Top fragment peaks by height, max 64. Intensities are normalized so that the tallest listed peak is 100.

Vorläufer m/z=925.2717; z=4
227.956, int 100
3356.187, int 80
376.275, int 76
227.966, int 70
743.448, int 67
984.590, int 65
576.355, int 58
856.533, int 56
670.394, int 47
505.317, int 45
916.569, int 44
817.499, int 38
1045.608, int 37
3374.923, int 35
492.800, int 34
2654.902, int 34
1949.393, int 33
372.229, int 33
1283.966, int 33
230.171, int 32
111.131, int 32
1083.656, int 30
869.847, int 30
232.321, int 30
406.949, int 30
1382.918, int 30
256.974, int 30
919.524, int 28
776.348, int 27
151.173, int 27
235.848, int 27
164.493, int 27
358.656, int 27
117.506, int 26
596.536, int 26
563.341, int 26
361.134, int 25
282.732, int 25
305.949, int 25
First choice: [TMT6plex]-TLVEAIQVANANISATNAELSTVLEVLQAEK[TMT6plex] - 90%
Theoretical neutral mass: 3697.0555 Da; Precursor mass error: +0.6 ppm; Share of listed intensity explained: 36%; Bond coverage: 10 of 30; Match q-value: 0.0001; Protein match: Restin homolog (CLIP-190, Q9VJE5); Location: 1115-1145; Organism: Drosophila melanogaster; Measured neutral mass: 3697.058 Da
Explained peaks:
| m/z | ion |
|---|---|
| 376.275 | y(1) |
| 505.317 | y(2) |
| 576.355 | y(3) |
| 817.499 | y(5) |
| 916.569 | y(6) |
| 1045.608 | y(7) |
| 743.448 | b(5) |
| 856.533 | b(6) |
| 984.590 | b(7) |
| 1083.656 | b(8) |
| 230.171 | cleaved tag |

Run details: The sample under study is from Drosophila melanogaster. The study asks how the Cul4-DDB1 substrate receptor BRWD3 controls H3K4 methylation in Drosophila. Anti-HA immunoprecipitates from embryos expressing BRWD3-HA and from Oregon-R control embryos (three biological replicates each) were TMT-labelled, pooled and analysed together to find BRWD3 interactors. Experimental condition: material: embryos; time: 18-24 h after egg laying; extract: anti-HA immunoprecipitation; mixed conditions: BRWD3-HA IP and Oregon-R control IP, 3 replicates each. Digestion was done with trypsin. Acquired on Orbitrap Fusion with HCD.